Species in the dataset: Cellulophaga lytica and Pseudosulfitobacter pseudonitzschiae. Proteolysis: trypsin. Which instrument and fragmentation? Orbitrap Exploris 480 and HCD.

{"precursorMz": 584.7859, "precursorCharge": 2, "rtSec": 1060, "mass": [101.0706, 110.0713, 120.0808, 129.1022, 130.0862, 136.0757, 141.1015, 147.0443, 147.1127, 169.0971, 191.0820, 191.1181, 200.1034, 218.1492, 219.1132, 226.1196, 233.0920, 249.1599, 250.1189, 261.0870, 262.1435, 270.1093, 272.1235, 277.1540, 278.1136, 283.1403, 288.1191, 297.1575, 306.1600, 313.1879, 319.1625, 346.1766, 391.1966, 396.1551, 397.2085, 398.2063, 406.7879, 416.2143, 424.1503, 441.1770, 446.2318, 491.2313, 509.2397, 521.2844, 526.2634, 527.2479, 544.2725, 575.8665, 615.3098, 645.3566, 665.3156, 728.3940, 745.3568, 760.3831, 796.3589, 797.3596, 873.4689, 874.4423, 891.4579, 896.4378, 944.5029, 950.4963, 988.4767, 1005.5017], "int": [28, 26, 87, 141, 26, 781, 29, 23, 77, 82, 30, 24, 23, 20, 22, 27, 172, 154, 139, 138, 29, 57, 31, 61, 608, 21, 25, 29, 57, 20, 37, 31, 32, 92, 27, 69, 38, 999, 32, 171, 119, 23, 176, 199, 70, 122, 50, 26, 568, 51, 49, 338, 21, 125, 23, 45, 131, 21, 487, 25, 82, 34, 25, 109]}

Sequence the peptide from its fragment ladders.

The precursor's neutral mass is 1167.557 Da, given m/z 584.7859 and charge 2+.

y-ion ladder, read starting at the C-terminus, from H2O plus a proton (19.018):
y1 147.1127: +128.0949 = K
y3 319.1625: +172.0498 = a gap, perhaps D + G
y4 416.2143: +97.0518 = P
y5 544.2725: +128.0582 = Q
y6 615.3098: +71.0373 = A
y7 728.3940: +113.0842 = L/I
y8 891.4579: +163.0639 = Y
y9 1005.5017: +114.0438 = N
MH+ minus the last y ion: 163.06 = Y

b ions read from the N-terminal end; the starting point is a proton (1.007):
b2 278.1136: +277.1063 = a gap, perhaps N + Y
b3 441.1770: +163.0634 = Y

That gives YNYLAQP[172.0498]K; these steps do not settle the rest. Leu and Ile weigh the same, so both are written L.

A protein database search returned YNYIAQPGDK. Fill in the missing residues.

GD accounts for the 172.0498 gap (calc. 172.048).
Peptide mass: 1167.556 Da (calculated).

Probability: 0.99
Fragment matches: y1 (147.1127); y3 (319.1625); y4 (416.2143); y5 (544.2725); y6 (615.3098); y7 (728.3940); y8 (891.4579); y8^2 (446.2318); y9 (1005.5017); b2 (278.1136); b3 (441.1770); y1-18 (129.1022); y1-17 (130.0862); y4-18 (398.2063); y5-18 (526.2634); y5-17 (527.2479); y9-17 (988.4767); b2-17 (261.0870); b3-17 (424.1503); a2 (250.1189); int(AQ) (200.1034); int(QP) (226.1196); int(YI-28) (249.1599); int(PGD) (270.1093); int(YI) (277.1540); int(QPG) (283.1403); int(AQP) (297.1575); int(IAQ) (313.1879); int(NYI) (391.1966); imm Q (101.0706); imm Y (136.0757)